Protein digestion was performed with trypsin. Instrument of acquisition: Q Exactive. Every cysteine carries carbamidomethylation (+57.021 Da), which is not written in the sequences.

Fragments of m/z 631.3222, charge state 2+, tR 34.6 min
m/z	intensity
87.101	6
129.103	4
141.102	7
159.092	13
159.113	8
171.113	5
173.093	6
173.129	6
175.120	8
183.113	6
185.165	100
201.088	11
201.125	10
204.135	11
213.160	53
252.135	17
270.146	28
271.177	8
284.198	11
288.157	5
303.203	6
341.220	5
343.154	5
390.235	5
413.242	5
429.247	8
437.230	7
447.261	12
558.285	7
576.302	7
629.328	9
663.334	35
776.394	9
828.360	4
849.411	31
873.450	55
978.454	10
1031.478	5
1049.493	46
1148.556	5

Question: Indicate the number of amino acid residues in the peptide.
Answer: 12 residues in total.

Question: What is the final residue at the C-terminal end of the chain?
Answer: Lysine [K].

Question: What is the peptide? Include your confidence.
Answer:
1) LVAEWSEGSVGK	99%

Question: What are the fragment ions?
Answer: 129.103 y1-H2O+, 159.092 imm. W, 171.113 internal VA, 173.093 internal AE-CO, 185.165 a2+, 201.088 internal AE, 204.135 y2+, 213.160 b2+, 284.198 b3+, 303.203 y3+, 390.235 y4+, 413.242 b4+, 429.247 y5-H2O+, 447.261 y5+, 558.285 y6-H2O+, 576.302 y6+, 663.334 y7+, 849.411 y8+, 978.454 y9+, 1031.478 y10-H2O+, 1049.493 y10+, 1148.556 y11+
Probable second peptide in the scan: ISSVPFAEQGPK (2+), giving 201.125 b2+, 288.157 b3+, 629.328 y6+, 776.394 y7+, 873.450 y8+